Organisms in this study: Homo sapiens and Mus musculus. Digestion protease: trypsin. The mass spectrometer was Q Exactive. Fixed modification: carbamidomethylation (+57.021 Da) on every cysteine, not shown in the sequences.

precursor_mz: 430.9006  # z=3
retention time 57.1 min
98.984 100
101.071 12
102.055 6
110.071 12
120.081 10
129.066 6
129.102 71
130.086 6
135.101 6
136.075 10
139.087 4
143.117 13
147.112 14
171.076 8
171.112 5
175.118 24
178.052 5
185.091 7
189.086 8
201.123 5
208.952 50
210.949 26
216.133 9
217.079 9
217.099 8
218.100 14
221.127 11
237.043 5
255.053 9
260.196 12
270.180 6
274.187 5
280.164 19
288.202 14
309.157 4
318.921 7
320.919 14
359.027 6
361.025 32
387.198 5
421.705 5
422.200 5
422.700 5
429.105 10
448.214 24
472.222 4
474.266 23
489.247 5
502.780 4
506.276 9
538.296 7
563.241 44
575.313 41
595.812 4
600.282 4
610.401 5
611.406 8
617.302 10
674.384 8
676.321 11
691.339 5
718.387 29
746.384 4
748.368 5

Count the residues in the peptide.
The peptide has 11 residues.

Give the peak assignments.
101.071 (Q immonium), 102.055 (E immonium), 175.118 (y1), 288.202 (y2), 309.157 (b5²⁺), 472.222 (b4-NH3), 474.266 (y4), 489.247 (b4), 575.313 (y5), 600.282 (b5-NH3), 617.302 (b5), 674.384 (y6)

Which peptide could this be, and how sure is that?
KMTQQVTGELR
Estimated probability: 99%

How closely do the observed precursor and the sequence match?
The expected m/z is 430.8993, making the error +2.9 ppm.